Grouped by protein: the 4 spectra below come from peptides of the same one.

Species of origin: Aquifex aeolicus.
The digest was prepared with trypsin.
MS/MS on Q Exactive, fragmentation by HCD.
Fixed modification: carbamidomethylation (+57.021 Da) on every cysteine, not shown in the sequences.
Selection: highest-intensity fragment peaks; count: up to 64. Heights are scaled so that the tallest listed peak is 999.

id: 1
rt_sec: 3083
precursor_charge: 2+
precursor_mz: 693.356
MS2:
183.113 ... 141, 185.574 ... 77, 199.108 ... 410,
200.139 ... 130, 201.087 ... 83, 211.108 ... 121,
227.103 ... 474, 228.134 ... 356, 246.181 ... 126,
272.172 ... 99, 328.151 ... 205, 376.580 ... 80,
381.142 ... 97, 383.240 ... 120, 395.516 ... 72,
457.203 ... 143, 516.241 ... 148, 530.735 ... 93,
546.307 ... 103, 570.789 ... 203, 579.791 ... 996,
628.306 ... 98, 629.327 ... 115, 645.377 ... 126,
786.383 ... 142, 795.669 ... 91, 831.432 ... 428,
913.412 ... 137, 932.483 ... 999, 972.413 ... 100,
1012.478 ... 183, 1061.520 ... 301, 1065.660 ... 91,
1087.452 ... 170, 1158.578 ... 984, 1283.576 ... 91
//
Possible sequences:
* INPETGEVYHVK | almost certain, 99%
Fragment annotation: 932.483 y8; 579.791 y10(2+); 1158.578 y10; 227.103 int PE; 831.432 y7; 199.108 int PE-CO; 228.134 b2; 1061.520 y9; 328.151 int PET; 570.789 y10-H2O(2+); 200.139 a2; 246.181 y2; 645.377 y5; 211.108 b2-NH3; 383.240 y3; 546.307 y4; 628.306 y11-NH3(2+)

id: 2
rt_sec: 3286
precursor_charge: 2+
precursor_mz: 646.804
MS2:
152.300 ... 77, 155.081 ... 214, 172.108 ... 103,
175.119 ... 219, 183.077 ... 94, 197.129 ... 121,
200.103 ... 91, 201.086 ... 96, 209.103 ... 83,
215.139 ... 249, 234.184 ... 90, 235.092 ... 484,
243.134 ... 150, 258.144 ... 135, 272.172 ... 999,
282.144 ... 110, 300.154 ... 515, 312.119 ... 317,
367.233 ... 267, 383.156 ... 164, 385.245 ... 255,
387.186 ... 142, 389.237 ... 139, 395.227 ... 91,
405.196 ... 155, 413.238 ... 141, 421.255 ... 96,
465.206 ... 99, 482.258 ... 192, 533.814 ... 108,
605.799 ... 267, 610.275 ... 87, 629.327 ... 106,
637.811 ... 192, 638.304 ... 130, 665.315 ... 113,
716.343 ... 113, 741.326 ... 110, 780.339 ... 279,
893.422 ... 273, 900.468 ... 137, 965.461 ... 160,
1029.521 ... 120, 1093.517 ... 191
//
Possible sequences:
* QAEALDEM[+15.9949]LEK | almost certain, 99%
Fragment annotation: 300.154 int ALD; 312.119 b3-NH3; 780.339 y6; 893.422 y7; 1093.517 y9; 383.156 b4-NH3; 389.237 y3; 900.468 y8-CH4SO; 258.144 y2-H2O; 665.315 y5; 716.343 y6-CH4SO; 172.108 a2; 183.077 b2-NH3; 200.103 b2; 610.275 b6-H2O

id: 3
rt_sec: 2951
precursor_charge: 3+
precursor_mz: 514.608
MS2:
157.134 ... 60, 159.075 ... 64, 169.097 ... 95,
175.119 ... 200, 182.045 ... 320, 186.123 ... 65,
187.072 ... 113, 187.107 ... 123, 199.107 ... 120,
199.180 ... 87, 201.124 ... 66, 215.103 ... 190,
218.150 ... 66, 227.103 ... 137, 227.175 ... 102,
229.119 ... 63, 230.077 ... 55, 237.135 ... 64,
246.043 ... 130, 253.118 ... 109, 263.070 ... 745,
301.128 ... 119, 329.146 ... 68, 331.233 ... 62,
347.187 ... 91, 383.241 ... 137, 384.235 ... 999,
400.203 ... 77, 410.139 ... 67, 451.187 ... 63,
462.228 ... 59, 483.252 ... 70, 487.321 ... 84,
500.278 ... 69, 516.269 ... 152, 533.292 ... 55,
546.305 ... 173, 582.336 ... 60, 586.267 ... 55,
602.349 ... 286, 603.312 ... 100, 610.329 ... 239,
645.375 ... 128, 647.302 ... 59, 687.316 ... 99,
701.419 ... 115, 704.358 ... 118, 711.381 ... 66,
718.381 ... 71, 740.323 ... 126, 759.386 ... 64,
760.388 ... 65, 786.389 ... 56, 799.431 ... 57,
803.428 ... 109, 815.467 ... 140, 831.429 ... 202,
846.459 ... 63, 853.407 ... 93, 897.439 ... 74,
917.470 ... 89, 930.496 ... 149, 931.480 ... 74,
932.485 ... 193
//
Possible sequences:
* RINPETGEVYHVK | almost certain, 99%
Fragment annotation: 384.235 b3; 610.329 b5; 831.429 y7; 932.485 y8; 546.305 y4; 383.241 y3; 645.375 y5; 347.187 b6-H2O(2+); 897.439 b8; 711.381 b6; 582.336 a5

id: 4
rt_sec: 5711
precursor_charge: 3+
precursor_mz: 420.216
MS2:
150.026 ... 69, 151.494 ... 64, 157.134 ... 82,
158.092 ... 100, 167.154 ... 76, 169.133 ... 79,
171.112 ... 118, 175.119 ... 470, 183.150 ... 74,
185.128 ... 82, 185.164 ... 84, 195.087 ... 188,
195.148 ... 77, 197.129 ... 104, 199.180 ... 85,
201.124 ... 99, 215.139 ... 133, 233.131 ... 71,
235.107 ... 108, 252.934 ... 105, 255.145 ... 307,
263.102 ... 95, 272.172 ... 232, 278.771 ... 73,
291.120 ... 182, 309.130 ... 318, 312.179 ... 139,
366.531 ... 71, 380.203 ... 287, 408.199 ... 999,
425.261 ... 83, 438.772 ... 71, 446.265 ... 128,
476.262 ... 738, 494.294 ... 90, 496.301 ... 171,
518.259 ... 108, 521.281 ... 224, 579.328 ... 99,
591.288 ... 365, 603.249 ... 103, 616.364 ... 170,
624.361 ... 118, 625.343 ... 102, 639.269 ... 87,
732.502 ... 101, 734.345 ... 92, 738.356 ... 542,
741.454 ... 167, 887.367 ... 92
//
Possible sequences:
* HGNVIFDGFPR | almost certain, 99%
Fragment annotation: 408.199 b4; 476.262 y4; 738.356 y6; 175.119 y1; 591.288 y5; 309.130 b3; 255.145 y2-NH3; 380.203 a4; 272.172 y2; 521.281 b5; 195.087 b2; 291.120 b3-H2O; 235.107 int FD-CO; 158.092 y1-NH3; 263.102 int FD

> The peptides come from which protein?
Adenylate kinase (adk, O66490).

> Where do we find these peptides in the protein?
HGNVIFDGFPR (75-85), QAEALDEMLEK (89-99), RINPETGEVYHVK (125-137), INPETGEVYHVK (126-137).

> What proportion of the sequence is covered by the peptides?
Coverage 17% (35/206 residues).